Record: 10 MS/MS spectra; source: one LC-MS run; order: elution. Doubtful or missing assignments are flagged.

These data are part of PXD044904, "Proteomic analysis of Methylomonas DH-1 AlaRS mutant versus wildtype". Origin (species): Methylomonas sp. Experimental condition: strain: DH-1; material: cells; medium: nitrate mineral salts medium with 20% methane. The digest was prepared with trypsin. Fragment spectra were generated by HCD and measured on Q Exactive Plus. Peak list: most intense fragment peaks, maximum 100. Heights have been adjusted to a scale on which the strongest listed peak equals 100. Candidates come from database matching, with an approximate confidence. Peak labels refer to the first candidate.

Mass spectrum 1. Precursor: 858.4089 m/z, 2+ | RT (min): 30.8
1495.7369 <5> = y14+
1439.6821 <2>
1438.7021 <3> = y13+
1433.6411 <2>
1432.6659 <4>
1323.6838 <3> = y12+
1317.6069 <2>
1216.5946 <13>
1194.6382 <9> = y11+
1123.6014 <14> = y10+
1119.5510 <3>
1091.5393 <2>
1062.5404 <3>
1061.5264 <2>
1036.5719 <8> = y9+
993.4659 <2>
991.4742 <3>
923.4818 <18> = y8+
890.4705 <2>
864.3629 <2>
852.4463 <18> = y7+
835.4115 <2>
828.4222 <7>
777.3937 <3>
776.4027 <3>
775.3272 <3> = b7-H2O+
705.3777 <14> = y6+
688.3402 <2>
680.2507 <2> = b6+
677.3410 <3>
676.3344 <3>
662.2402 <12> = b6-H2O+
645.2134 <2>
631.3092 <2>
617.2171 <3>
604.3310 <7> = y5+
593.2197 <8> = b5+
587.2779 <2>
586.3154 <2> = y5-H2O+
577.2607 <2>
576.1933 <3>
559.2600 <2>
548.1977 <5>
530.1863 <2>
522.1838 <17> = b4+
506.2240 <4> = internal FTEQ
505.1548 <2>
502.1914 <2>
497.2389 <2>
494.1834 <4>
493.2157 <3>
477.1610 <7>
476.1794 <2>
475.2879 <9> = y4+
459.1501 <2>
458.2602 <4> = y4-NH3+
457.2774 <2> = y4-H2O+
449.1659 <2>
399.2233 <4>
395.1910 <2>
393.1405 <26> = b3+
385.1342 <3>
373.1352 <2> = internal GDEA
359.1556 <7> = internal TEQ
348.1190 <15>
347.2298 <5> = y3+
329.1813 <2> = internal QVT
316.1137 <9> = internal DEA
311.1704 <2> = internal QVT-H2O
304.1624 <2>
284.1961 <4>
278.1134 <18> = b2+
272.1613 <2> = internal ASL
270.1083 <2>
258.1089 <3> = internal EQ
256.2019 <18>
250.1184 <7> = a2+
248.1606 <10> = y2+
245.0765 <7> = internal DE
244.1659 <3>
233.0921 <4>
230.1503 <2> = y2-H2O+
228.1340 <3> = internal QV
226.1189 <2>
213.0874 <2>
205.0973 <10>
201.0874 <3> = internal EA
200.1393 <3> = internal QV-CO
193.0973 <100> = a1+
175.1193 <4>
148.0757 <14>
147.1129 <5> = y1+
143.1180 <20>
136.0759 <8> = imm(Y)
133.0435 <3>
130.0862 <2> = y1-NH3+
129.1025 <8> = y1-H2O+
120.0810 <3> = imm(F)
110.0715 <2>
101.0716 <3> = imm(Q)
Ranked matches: {"[+57.0215]-YGDEASLAFTEQVTK": "likely"}

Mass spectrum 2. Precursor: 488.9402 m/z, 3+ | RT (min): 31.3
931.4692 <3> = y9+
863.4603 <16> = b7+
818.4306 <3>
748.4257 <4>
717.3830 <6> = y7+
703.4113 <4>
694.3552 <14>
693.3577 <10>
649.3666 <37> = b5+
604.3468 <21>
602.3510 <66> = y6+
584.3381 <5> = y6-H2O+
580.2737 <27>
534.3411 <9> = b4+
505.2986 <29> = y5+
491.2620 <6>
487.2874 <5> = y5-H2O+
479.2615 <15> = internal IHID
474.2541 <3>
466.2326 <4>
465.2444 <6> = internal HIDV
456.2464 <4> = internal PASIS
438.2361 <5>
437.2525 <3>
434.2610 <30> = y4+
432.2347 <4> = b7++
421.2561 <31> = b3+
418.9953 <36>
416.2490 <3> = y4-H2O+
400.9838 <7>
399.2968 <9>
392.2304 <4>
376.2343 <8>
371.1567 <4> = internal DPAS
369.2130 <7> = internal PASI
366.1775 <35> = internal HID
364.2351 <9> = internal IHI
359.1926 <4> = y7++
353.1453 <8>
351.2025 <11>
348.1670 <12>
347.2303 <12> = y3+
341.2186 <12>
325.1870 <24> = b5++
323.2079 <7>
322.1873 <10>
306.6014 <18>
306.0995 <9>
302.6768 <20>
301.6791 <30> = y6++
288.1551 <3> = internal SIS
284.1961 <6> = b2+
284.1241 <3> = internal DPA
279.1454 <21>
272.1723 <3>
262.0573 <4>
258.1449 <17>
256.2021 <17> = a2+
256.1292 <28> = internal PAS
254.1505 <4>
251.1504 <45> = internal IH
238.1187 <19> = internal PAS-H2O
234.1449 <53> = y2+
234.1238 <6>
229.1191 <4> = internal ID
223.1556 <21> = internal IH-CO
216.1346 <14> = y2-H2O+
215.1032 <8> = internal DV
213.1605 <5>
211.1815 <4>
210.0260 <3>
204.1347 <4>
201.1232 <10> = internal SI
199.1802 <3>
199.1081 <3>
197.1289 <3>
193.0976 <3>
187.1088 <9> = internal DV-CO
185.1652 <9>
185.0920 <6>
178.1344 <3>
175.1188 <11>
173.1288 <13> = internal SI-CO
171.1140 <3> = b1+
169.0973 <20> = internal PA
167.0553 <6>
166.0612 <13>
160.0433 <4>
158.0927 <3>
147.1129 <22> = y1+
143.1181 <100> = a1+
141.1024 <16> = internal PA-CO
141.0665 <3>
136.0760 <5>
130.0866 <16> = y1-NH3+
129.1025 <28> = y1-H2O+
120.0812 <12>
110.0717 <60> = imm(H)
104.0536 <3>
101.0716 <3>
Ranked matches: {"[+57.0215]-IIHIDVDPASISK": "very likely"}

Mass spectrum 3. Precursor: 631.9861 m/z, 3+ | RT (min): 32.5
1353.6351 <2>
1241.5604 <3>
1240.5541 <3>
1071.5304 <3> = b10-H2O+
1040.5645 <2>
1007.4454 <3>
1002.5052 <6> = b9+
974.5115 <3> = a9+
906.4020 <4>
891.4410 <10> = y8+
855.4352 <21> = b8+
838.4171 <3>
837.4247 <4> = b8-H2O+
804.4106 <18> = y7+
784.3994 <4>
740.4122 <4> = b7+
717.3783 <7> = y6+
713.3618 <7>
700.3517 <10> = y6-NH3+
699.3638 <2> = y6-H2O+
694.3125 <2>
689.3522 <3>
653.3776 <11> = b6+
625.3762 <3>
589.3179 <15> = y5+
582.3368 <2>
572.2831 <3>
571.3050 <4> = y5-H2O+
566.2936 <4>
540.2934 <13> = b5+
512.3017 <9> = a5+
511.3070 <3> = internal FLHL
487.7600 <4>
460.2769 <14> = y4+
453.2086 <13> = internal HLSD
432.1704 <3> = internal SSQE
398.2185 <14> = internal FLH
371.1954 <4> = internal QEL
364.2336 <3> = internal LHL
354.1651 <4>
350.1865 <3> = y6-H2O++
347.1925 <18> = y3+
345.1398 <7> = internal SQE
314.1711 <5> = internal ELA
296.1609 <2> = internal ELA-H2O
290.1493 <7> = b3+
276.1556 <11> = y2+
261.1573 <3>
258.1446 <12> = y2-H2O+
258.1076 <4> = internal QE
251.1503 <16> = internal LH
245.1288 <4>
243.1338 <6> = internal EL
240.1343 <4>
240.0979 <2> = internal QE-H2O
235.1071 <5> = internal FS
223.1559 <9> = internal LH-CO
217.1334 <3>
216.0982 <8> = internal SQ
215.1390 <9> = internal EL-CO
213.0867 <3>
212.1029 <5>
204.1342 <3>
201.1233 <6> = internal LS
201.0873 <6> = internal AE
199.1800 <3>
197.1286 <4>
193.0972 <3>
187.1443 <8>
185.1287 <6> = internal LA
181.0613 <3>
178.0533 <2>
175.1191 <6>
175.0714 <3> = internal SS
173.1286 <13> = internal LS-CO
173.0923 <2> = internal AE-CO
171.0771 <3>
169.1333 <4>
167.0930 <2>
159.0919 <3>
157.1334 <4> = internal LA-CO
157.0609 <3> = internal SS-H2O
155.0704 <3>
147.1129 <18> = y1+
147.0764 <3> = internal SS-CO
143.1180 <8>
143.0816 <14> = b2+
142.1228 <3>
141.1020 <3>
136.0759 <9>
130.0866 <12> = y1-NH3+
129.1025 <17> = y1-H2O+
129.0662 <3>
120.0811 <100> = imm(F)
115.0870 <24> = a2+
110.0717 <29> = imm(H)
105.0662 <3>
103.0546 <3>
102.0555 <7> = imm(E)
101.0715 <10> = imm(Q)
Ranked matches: {"AAFLHLSDFSSQELAEK at M+1": "near certain"}

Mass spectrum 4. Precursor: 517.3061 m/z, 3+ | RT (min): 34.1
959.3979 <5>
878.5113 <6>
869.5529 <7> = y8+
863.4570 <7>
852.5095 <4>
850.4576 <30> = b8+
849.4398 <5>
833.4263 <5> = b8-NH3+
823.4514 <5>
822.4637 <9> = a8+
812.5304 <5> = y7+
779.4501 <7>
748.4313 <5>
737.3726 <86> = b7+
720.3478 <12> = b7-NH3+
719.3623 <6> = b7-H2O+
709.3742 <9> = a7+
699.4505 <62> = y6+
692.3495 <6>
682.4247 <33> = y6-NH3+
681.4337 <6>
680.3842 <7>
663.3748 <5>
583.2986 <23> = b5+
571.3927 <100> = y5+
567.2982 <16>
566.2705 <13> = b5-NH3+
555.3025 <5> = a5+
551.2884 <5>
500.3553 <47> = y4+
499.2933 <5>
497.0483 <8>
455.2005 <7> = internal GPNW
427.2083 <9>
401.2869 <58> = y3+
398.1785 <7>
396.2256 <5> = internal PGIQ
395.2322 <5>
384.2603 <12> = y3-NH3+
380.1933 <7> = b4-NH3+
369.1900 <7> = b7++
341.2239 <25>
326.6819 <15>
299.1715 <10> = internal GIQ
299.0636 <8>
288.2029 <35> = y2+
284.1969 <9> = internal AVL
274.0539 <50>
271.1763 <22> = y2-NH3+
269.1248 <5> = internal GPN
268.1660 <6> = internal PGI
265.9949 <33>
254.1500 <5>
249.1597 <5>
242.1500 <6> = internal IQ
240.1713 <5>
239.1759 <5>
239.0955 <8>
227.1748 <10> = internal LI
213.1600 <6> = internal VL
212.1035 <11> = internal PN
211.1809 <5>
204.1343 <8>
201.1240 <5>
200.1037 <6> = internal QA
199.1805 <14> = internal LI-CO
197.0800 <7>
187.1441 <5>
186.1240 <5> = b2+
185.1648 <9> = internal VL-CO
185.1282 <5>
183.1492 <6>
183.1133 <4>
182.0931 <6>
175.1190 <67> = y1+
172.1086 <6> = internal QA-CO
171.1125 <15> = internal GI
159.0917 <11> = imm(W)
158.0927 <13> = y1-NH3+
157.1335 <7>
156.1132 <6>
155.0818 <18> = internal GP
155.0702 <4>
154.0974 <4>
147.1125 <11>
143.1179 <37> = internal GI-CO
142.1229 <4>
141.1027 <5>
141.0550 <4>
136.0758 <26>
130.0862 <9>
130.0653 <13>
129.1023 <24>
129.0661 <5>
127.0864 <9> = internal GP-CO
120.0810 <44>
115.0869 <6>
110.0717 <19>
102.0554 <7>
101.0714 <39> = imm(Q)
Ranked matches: {"KGPNWPGIQAVLIR at M+1": "near certain"}

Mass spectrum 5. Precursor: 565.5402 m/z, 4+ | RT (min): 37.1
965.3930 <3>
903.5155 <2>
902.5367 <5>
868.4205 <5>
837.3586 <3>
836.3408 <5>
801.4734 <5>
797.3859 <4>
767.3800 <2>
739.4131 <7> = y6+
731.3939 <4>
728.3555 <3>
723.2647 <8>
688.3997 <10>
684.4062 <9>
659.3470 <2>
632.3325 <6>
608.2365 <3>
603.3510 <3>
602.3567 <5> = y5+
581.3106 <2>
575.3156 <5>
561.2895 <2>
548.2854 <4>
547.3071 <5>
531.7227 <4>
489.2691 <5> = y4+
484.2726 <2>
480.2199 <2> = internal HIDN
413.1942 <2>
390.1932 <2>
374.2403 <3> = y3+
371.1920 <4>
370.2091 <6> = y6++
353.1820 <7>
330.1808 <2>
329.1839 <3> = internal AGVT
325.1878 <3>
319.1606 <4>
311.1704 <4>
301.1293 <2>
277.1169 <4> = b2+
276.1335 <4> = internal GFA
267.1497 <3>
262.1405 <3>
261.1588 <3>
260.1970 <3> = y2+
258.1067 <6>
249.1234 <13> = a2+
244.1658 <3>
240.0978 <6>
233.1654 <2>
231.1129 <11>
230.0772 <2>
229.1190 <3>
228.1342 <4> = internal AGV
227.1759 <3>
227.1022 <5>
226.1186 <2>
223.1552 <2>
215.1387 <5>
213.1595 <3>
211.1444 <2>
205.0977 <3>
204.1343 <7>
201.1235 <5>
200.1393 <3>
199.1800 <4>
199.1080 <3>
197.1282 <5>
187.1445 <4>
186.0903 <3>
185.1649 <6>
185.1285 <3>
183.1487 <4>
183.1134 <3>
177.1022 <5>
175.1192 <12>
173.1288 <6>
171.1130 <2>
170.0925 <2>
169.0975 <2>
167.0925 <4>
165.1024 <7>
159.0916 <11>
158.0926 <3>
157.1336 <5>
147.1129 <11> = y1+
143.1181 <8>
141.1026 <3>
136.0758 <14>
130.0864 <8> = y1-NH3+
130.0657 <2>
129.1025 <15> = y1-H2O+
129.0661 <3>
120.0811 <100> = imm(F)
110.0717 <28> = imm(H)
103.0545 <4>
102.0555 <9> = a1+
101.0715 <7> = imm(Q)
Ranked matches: {"EFFQGFANHAGVTLHIDNLK at M+1": "very likely"}

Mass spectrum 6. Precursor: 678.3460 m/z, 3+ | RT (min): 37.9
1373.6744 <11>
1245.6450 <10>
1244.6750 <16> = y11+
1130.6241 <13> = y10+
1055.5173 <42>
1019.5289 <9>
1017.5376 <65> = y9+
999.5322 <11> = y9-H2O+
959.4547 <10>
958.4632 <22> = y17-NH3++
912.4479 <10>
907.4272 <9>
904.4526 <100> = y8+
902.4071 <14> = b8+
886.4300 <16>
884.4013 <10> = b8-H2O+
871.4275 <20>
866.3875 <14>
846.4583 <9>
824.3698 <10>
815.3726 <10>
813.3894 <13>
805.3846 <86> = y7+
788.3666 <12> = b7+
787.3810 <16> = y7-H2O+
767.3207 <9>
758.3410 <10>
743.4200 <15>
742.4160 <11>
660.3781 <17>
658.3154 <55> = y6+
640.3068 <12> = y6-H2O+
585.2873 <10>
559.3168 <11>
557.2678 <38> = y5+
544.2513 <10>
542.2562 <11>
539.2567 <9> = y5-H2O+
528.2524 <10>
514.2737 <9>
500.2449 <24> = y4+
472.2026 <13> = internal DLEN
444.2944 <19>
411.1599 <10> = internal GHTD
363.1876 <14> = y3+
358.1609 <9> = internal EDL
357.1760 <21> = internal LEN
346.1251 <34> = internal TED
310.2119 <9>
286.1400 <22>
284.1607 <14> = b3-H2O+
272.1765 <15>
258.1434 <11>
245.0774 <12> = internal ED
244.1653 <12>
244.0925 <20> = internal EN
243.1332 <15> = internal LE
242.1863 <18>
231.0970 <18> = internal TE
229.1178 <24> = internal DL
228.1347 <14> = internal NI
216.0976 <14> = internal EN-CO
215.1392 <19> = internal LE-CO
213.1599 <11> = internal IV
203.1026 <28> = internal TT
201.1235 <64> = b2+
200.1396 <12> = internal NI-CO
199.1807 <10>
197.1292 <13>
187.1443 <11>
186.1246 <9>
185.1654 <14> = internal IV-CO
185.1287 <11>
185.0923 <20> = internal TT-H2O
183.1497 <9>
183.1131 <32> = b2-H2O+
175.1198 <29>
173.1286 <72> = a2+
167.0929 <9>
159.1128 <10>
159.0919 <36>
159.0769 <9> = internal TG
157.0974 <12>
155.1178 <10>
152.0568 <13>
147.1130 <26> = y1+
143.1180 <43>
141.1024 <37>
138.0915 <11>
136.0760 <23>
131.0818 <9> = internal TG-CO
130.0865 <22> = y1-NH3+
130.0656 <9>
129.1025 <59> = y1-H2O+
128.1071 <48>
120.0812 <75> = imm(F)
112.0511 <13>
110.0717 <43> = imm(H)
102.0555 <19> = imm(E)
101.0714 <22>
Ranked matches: {"VTTEDLENIIVFTGHTDK at M+1": "near certain"}

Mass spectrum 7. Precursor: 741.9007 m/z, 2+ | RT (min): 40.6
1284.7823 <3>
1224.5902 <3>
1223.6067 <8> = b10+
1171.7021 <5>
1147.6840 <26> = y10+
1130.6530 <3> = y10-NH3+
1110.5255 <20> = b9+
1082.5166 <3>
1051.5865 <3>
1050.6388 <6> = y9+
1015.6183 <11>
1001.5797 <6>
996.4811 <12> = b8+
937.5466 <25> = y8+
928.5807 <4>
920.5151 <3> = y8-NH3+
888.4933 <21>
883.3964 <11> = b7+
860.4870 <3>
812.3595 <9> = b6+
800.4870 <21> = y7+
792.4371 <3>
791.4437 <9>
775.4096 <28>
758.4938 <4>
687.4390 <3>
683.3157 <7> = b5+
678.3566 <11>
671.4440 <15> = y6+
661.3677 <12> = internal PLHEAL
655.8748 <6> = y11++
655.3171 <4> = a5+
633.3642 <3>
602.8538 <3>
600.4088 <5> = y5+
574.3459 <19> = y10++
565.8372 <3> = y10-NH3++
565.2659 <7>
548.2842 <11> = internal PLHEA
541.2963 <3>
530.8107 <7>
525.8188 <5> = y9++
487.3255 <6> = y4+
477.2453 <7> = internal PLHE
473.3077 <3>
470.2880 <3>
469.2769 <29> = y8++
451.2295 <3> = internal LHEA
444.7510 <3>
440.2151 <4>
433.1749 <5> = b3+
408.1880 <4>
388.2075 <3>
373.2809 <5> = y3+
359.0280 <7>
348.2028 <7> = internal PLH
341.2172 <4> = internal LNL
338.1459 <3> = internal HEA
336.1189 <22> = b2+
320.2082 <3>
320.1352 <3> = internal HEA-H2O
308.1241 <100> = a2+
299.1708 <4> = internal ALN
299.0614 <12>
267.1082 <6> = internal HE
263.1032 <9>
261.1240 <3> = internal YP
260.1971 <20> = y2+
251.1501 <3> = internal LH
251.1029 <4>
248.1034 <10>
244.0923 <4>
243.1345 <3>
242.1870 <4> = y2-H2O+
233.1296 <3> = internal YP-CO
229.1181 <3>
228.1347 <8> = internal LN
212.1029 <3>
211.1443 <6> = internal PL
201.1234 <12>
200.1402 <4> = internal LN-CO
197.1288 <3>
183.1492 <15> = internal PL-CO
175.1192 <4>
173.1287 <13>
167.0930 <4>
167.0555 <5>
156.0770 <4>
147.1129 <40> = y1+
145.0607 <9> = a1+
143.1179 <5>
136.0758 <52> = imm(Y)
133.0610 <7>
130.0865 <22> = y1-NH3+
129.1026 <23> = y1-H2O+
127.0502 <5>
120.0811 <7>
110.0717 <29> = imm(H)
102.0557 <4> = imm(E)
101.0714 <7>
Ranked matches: {"[+57.0215]-DYPLHEALNLLK": "very likely"}

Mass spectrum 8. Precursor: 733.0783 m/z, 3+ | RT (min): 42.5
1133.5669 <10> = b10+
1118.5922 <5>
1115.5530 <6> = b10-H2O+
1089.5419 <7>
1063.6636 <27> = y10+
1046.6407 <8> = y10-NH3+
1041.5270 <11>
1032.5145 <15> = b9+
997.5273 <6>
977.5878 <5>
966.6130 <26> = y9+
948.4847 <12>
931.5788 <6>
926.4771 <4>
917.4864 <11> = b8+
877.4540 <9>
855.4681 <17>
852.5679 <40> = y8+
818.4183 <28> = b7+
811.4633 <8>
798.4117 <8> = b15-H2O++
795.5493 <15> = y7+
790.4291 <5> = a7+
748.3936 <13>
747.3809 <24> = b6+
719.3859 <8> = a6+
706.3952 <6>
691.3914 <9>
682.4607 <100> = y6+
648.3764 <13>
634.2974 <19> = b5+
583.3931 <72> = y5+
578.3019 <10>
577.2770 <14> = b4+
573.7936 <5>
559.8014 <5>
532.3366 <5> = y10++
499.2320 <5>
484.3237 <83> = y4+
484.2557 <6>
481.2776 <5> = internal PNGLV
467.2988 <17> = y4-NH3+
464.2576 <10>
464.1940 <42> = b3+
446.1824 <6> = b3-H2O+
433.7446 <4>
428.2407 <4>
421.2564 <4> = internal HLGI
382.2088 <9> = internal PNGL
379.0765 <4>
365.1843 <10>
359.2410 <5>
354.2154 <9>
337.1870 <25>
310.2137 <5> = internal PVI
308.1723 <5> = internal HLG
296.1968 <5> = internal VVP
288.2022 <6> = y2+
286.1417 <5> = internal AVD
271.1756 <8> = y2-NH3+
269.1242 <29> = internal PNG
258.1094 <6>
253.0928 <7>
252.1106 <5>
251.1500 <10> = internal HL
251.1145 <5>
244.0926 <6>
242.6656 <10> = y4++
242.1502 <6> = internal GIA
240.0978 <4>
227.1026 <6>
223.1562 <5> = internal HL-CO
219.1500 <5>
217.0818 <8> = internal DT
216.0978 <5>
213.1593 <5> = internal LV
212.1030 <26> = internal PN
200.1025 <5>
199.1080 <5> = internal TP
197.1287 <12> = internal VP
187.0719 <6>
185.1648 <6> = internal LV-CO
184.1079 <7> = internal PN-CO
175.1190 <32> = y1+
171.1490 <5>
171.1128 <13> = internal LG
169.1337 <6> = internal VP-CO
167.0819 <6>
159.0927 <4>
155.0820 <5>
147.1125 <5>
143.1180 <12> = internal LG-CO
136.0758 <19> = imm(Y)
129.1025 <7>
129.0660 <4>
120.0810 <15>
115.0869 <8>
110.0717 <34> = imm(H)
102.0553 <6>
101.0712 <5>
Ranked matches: {"YYHLGIAVDTPNGLVVPVIR at M+1": "near certain"}

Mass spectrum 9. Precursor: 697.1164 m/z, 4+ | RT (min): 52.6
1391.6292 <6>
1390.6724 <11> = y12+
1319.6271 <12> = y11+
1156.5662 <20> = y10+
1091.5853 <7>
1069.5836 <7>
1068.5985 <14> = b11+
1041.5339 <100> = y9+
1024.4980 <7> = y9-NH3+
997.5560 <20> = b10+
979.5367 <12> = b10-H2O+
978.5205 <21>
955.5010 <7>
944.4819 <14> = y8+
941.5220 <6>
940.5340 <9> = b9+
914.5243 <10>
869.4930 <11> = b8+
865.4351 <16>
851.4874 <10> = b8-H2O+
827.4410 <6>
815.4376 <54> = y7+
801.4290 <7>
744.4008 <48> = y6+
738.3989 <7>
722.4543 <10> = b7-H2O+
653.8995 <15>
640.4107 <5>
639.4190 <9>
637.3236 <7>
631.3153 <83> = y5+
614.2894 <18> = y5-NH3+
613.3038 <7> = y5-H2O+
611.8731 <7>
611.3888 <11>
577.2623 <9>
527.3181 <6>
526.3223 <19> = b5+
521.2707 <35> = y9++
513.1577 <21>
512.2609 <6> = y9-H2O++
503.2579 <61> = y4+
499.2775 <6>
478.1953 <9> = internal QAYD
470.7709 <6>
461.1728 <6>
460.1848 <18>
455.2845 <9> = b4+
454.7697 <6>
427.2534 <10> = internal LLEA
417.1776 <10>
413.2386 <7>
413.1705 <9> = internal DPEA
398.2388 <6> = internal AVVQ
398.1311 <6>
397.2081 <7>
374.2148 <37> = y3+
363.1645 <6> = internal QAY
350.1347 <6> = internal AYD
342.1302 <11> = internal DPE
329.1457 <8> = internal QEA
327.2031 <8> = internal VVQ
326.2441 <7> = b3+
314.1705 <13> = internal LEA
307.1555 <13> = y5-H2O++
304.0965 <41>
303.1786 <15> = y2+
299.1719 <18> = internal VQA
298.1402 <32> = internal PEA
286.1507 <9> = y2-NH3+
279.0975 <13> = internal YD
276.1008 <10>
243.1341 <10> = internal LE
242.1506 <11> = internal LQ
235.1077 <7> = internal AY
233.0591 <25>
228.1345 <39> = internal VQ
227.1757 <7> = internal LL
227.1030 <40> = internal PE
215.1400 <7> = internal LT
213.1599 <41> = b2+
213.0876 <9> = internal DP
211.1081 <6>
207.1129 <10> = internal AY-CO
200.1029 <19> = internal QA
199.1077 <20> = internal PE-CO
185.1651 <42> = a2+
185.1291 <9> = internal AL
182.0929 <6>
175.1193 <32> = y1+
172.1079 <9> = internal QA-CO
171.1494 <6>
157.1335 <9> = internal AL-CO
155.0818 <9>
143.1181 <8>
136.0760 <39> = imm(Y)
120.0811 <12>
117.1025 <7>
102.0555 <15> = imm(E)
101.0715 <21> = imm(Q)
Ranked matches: {"VLLEALTEAGAVVQAYDPEALQEAQR at M+1": "near certain"}

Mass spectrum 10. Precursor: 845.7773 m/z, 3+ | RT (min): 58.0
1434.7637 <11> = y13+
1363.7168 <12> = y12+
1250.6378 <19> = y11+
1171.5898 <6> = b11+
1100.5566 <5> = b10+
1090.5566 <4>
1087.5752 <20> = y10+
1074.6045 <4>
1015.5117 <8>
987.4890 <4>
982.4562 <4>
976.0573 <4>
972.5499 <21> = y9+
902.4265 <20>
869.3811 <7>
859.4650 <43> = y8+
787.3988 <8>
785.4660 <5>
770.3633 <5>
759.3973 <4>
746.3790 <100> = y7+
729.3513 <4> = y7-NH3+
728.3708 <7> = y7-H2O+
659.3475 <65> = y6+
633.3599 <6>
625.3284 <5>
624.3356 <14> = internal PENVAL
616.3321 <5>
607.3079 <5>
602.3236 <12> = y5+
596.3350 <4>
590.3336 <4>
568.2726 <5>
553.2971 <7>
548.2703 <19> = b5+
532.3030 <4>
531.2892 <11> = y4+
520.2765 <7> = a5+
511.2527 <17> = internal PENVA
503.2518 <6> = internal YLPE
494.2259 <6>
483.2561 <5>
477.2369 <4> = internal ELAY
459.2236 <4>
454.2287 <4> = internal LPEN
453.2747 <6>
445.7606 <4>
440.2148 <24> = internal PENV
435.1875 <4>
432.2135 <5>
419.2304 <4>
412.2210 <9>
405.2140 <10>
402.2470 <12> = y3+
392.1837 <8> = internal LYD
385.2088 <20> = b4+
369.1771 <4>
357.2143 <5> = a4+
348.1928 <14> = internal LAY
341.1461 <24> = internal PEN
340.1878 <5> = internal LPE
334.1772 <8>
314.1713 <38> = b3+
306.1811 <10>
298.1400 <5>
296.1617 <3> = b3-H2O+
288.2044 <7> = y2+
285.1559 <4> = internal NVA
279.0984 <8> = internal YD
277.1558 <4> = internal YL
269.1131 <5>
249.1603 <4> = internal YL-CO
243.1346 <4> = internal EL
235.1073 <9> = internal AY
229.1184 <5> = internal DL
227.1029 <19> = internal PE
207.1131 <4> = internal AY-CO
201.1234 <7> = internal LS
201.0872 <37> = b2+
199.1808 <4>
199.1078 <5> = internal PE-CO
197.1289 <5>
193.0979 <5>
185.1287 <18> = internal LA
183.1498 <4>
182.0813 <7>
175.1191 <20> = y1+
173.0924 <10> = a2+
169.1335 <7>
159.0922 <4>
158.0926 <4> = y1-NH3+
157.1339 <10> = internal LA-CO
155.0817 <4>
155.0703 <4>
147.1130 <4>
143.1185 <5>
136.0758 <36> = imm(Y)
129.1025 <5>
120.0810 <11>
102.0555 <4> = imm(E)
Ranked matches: {"AELAYLPENVALYDLLSGAENLR at M+1": "near certain"}